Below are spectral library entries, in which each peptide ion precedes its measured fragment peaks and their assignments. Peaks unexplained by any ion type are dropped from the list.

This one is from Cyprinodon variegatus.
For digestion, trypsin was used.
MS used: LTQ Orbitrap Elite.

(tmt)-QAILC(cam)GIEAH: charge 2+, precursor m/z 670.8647
102.055	3	imm(E)
110.071	47	imm(H)
133.043	7	imm(C(cam))
156.077	100	y1+
157.133	1	int AI-CO
185.129	2	int AI
190.065	1	int C(cam)G-CO
209.103	9	y2-H2O+
215.138	2	int IE-CO
218.060	4	int C(cam)G
227.114	26	y2+
230.170	28	cleaved tag
243.134	2	int IE
274.122	2	int LC(cam)
300.156	1	int GIE
330.234	8	a1+
331.143	6	int LC(cam)G
338.146	6	y3-H2O+
356.157	6	y3+
358.229	28	b1+
401.271	8	a2+
429.266	59	b2+
460.186	2	int C(cam)GIE
514.356	10	a3+
525.325	2	b3-NH3+
526.262	1	y5+
542.349	65	b3+
627.439	2	a4+
655.434	33	b4+
787.471	9	a5+
815.464	25	b5+
844.489	3	a6+
872.486	50	b6+
957.572	7	a7+
985.570	8	b7+
1114.615	6	b8+
Probability: 99%

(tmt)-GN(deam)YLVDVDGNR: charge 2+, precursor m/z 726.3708
136.076	9	imm(Y)
158.092	10	y1-NH3+
175.119	26	y1+
230.170	54	cleaved tag
272.136	13	y2-NH3+
287.193	15	b1+
346.184	100	y3+
402.219	82	b2+
461.210	8	y4+
560.279	41	y5+
565.284	24	b3+
678.365	24	b4+
892.457	23	b6+
1050.518	29	y9+
1106.552	14	b8+
Probability: 99%

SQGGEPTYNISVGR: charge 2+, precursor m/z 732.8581
102.055	6	imm(E)
136.076	9	imm(Y)
158.093	7	y1-NH3+
175.119	16	y1+
198.088	11	b2-H2O+
199.072	9	b2-NH3+
215.115	8	y2-NH3+
216.098	46	b2+
226.083	6	int GGE-H2O
232.141	8	y2+
244.093	7	int GGE
256.093	5	b3-NH3+
273.121	9	b3+
312.133	6	b4-H2O+
313.115	10	b4-NH3+
330.142	6	b4+
331.209	4	y3+
344.162	9	int PTY-H2O
362.172	3	int PTY
379.162	6	int TYN
418.242	23	y4+
476.214	26	int PTYN
531.326	8	y5+
589.297	6	int PTYNI
628.345	8	y6-NH3+
645.370	18	y6+
808.434	22	y7+
909.479	30	y8+
1006.532	100	y9+
1192.593	13	y11+
1249.615	44	y12+
Probability: 99%